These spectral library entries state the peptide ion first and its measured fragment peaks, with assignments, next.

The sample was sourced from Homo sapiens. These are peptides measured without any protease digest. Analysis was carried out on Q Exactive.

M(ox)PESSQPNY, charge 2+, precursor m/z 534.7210
(136.076 253) immonium Y
(141.102 81)
(145.097 36)
(165.055 48)
(169.097 90)
(173.092 41)
(182.081 88) y1
(183.149 104)
(211.144 86)
(212.103 117)
(213.087 58)
(239.096 48)
(245.096 42) b2
(252.110 38)
(262.071 48)
(279.097 79) y2-NH3
(281.052 36)
(283.129 36)
(296.124 129) y2
(297.156 52)
(299.061 390)
(330.145 57)
(331.176 52)
(333.103 70)
(359.028 47)
(374.139 50) b3
(376.150 79) y3-NH3
(387.716 36)
(393.177 111) y3
(415.036 125)
(425.212 57)
(433.182 270)
(443.161 36) b4-H2O
(444.737 41)
(445.231 58)
(453.743 38)
(524.282 105)
(530.192 58) b5-H2O
(532.252 80)
(547.217 40)
(548.203 80) b5
(564.288 41)
(565.227 67)
(612.262 84) b6-CH4SO
(637.365 56)
(643.291 40)
(658.250 148) b6-H2O
(660.320 71)
(661.341 143)
(676.260 182) b6
(678.337 57)
(770.359 54)
(771.346 143)
(774.422 49)
(775.368 174)
(775.394 52)
(788.368 173)
(793.404 134)
(798.345 44)
(842.376 82)
(859.406 497)
(939.432 144)
(956.459 999)
(1069.539 204)
Reliability: confident

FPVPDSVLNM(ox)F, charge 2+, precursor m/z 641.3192
(120.078 999)
(123.081 121)
(123.281 93)
(123.290 119)
(129.102 156)
(131.071 102)
(132.102 235)
(133.086 363)
(136.076 570)
(152.056 111)
(152.523 99)
(155.069 82)
(164.070 135)
(165.054 87)
(166.086 494) y1
(169.086 137)
(169.134 138)
(177.113 140)
(182.081 235)
(183.149 99)
(184.074 103)
(197.129 209)
(213.087 159)
(216.122 197)
(219.134 103)
(228.135 122)
(229.018 94)
(245.128 792) b2
(249.124 106) y2-CH4SO
(249.159 113)
(254.024 106)
(279.167 111)
(292.202 360)
(293.136 117)
(313.122 266) y2
(325.189 131)
(327.176 249)
(331.098 279)
(337.166 151)
(344.199 226) b3
(399.184 239) int(VPDS)
(401.058 408)
(433.258 331)
(459.220 134)
(493.159 404)
(494.229 178)
(512.272 254) int(PDSVL)
(528.195 167)
(577.298 186)
(598.328 186)
(623.314 198)
(709.356 277)
(714.378 182) a7
(742.376 474) b7
(756.361 194)
(855.453 355) b8
(857.401 299)
(952.476 288) b9-NH3
(969.503 543) b9
Reliability: confident

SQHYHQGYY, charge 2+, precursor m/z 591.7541
(136.076 543) immonium Y
(165.054 83)
(181.061 76)
(182.081 262) y1
(186.088 31) int(QG)
(193.097 122) int(GY-CO)
(199.071 58) b2-NH3
(216.098 160) b2
(221.092 46) int(GY)
(266.125 67) int(QH)
(273.133 33) int(HY-CO)
(301.129 136) int(HY)
(312.138 94)
(327.143 33) b5 2+
(345.145 137) y2
(349.150 88) int(QGY)
(353.156 250) b3
(377.175 42)
(390.166 38)
(393.668 40)
(405.686 36)
(411.172 96) b7-NH3 2+
(429.189 70) int(QHY)
(435.189 31)
(438.189 52) int(HYH)
(457.183 59)
(470.190 32)
(486.209 86) int(YHQG)
(492.698 32) b8-NH3 2+
(497.097 75)
(512.216 82) y4-H2O
(514.205 43)
(516.221 106) b4
(530.225 49) y4
(531.216 30)
(566.249 83) int(QHYH)
(621.279 41)
(623.269 99)
(625.282 157) a5
(632.251 42)
(649.275 62)
(653.277 288) b5
(667.284 209) y5
(669.284 196)
(670.303 99)
(677.283 33)
(741.319 30)
(758.336 342)
(779.323 44)
(781.336 397) b6
(786.330 92)
(803.312 35)
(810.364 36) a7
(813.327 52) y6-NH3
(830.344 151) y6
(838.358 999) b7
(920.393 56)
(949.399 44)
(950.383 56) y7-NH3
(956.397 155)
(967.405 492) y7
(973.426 644) a8
(1001.416 247) b8
(1182.496 154) p
Reliability: confident

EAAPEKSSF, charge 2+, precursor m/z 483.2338
(120.075 63)
(129.102 37)
(155.081 35)
(166.086 61) y1
(173.092 82) a2
(183.077 44) b2-H2O
(199.108 18) int(PE-CO)
(201.087 98) b2
(226.118 29)
(227.102 54) int(PE)
(229.155 47)
(240.134 30) int(AAP)
(253.119 17) y2
(258.145 12) int(EK)
(263.106 13)
(272.124 11) b3
(298.140 10) int(APE)
(355.198 79) int(PEK)
(406.208 10)
(424.218 12)
(426.236 16) int(APEK)
(442.230 50) int(PEKS)
(468.245 104) y4
(493.238 12)
(507.219 24)
(511.251 25)
(513.270 14)
(529.261 49) int(PEKSS)
(547.274 18)
(579.278 25) y5-H2O
(597.288 106) y5
(600.299 11)
(605.225 20)
(638.259 10)
(658.318 53)
(676.331 80) y6-H2O
(694.341 999) y6
(721.291 19)
(739.296 23)
(764.359 13)
(765.377 114) y7
(782.370 21) b8-H2O
Reliability: confident

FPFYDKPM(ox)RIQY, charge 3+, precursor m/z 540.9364
(120.074 269)
(121.084 42)
(129.102 345)
(132.102 25)
(136.076 156) immonium Y
(165.054 31)
(166.086 109)
(182.081 79) y1
(183.149 45)
(211.145 25)
(217.133 370) a2
(223.108 24)
(226.119 69)
(228.117 29)
(277.085 27)
(283.144 114)
(292.129 26) y2-H2O
(293.113 26) y2-NH3
(294.181 41)
(301.059 39)
(331.098 97)
(380.209 27)
(426.165 46) int(FYD)
(427.218 29)
(483.253 25)
(486.163 32)
(487.251 97)
(489.249 182)
(523.217 81) int(PFYD)
(557.268 26)
(579.329 32) y4
(607.299 36)
(621.271 40)
(651.308 36)
(652.234 44)
(656.335 49) b10 2+
(670.248 118)
(673.327 41)
(688.256 32)
(748.290 24)
(759.416 444) y6-CH4SO
(769.318 29)
(815.377 38)
(823.412 566) y6
(825.360 28)
(825.385 54)
(843.373 32)
(869.451 73)
(887.515 92) y7-CH4SO
(951.504 221) y7
(966.504 275)
(1002.542 102) y8-CH4SO
(1048.528 44) y8-H2O
(1051.521 37)
(1066.539 259) y8
(1165.585 218)
(1195.600 60)
(1229.592 664) y9
(1310.655 63)
(1312.667 408) y10-CH4SO
(1358.653 30) y10-H2O
(1376.667 999) y10
(1409.722 301) y11-CH4SO
(1473.719 672) y11
Reliability: confident